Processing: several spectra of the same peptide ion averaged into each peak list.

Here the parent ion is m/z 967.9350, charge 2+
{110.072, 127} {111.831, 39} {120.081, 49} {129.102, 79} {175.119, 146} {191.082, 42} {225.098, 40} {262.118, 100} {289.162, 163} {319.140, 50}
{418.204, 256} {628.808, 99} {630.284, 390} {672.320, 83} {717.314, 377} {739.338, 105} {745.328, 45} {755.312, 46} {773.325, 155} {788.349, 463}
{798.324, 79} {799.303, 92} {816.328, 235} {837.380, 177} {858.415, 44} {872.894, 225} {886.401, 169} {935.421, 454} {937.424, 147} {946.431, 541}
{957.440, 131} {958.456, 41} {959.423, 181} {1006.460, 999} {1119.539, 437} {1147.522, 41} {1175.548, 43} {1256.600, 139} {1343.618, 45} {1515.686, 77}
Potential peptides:
1. [Carbamyl]-FAGTGDSHIAFASPDENR (confidence 0.99)
PTMs: carbamylation on the N-terminus | Explained intensity: 77% | Protein match: 2',3'-cyclic-nucleotide 2'-phosphodiesterase/3'-nucleotidase (cpdB, P08331) | Order not fixed by the main ion series: G5-D6, P14-D15
Assigned peaks:
imm. H: 110.072
imm. F: 120.081
y1: 175.119
b1: 191.082
int SH: 225.098
b2: 262.118
y2: 289.162
b3: 319.140
y3: 418.204
y11^2: 628.808
y5: 630.284
y12^2: 672.320
y6: 717.314
y7: 788.349
b8-H2O: 798.324
b8: 816.328
y16^2: 837.380
y17^2: 872.894
y8: 935.421
p-NH3^2: 959.423
y9: 1006.460
y10: 1119.539
b11: 1147.522
y11: 1256.600
y12: 1343.618
y14: 1515.686

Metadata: Source species: Escherichia coli. The spectra were recorded with HCD fragmentation.